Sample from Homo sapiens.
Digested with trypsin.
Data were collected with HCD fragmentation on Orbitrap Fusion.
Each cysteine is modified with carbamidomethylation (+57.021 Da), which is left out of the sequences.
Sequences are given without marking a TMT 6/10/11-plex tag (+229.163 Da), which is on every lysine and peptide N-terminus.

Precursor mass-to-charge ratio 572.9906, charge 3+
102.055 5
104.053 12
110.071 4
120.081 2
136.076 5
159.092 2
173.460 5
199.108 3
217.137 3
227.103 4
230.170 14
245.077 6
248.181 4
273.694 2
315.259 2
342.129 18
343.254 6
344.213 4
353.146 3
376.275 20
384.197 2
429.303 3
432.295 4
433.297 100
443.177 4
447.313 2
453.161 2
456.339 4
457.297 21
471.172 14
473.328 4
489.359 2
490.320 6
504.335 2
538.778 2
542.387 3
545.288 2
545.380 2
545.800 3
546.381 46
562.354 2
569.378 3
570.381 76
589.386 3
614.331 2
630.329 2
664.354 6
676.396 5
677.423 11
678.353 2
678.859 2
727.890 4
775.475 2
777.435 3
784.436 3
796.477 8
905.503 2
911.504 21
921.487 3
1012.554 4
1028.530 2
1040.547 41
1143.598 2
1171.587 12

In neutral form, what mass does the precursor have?
1715.950 Da, found by subtracting 1.00728 from the m/z and multiplying the difference by 3.

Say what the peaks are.
102.055 imm(E), 104.053 imm(M), 199.108 int PE-CO, 227.103 int PE, 230.170 whole tag, 245.077 int ED, 273.694 y(3)++, 342.129 int PED, 344.213 b(1), 376.275 y(1), 429.303 a(2), 433.297 y(2), 457.297 b(2), 471.172 int PEDE, 542.387 a(3), 546.381 y(3), 570.381 b(3), 677.423 y(4), 796.477 b(5), 911.504 b(6), 921.487 y(6), 1012.554 a(7), 1040.547 b(7), 1143.598 a(8), 1171.587 b(8)

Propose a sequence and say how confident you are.
NLLPEDEMIGK
How sure: 0.99

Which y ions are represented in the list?
y1, y2, y3, y4 and y6.